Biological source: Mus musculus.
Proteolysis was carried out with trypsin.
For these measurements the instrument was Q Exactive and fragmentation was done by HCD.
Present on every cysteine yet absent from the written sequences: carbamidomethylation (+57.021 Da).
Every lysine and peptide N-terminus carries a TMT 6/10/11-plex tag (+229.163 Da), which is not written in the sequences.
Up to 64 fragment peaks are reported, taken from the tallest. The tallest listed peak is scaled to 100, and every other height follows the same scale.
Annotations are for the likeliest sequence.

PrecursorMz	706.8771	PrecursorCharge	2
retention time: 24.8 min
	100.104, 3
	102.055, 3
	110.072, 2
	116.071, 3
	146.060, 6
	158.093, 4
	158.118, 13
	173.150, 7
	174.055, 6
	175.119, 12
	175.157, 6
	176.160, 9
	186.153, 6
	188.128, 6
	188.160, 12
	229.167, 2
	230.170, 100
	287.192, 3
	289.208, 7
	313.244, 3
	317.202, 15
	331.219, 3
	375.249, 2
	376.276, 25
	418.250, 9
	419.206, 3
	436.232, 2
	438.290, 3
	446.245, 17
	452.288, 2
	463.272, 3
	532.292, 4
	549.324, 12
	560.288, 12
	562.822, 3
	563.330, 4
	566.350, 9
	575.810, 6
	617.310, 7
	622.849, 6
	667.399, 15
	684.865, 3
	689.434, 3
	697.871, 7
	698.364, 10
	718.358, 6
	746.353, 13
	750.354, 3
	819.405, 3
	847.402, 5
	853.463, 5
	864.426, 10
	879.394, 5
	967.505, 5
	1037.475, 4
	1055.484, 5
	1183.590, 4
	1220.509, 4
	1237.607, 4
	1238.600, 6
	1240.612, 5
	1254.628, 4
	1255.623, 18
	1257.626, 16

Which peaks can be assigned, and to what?
immonium E at 102.06; tag ion at 230.17; a1 at 289.21; b1 at 317.20; y1 at 376.28; a2 at 418.25; b2 at 446.25; a3 at 532.29; y2-NH3 at 549.32; b3 at 560.29; y2 at 566.35; b4 at 617.31; y3 at 667.40; precursor-H2O++ at 697.87; precursor-NH3++ at 698.36; a5 at 718.36; b5 at 746.35; a6 at 819.41; b6 at 847.40; y5 at 853.46; y6 at 967.51; b7 at 1037.48

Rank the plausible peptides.
SENGETW(kyn)K
Confidence in the match: 90%

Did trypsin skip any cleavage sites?
Missed cleavages: none.

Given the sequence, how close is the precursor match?
The calculated m/z is 706.8747, so the error is +3.4 ppm.

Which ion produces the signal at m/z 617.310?
The identity of the m/z 617.310 peak is b4: the first 4 residues (SENG), charge 1+.

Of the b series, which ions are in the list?
b1, b2, b3, b4, b5, b6 and b7.